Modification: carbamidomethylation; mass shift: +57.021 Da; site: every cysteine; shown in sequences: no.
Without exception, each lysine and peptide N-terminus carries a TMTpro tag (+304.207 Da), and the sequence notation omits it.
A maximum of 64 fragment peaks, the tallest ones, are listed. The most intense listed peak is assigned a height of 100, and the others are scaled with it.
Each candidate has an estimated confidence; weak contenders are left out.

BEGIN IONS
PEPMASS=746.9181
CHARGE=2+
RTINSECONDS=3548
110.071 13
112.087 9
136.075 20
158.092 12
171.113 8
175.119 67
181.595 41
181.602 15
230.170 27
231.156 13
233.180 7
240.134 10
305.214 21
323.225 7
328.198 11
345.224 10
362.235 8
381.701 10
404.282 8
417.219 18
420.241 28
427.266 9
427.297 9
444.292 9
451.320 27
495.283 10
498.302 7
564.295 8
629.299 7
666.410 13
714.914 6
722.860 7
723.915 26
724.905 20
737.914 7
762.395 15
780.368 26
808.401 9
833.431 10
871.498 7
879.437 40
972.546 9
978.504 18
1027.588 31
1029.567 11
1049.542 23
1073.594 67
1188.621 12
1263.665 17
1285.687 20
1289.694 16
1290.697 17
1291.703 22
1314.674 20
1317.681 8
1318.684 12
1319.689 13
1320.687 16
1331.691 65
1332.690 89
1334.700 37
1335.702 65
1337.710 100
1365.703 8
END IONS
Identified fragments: 112.09 immonium R-NH3 | 158.09 y1-NH3 | 175.12 y1 | 305.21 intact tag | 328.20 y3-NH3 | 345.22 y3 | 420.24 b1 | 427.27 y4-NH3 | 444.29 y4 | 498.30 y5-NH3 | 737.91 precursor-H2O^2 | 808.40 b5 | 871.50 y9 | 879.44 b6 | 972.55 y10 | 978.50 b7 | 1049.54 b8 | 1073.59 y11
Plausible peptides:
- DTTAS[Formyl]AVAVGLR, 80%
- DTT[Formyl]ASAVAVGLR, 5%
- other, 15%
Species: Mus musculus
Measured neutral mass: 1491.822 Da

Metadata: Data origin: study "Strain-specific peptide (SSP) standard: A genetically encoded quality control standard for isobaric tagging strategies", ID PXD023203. Organism of origin: Mus musculus. Conditions of this sample: material: liver; mixed channels: liver from 8 mouse strains (129S1/SvImJ, A/J, C57BL/6J, CAST/EiJ, NOD/ShiLtJ, NZO/HlLtJ, PWK/PhJ, WSB/EiJ). Proteins were cut into peptides with trypsin. Fragmentation by HCD; spectra measured on Orbitrap Eclipse.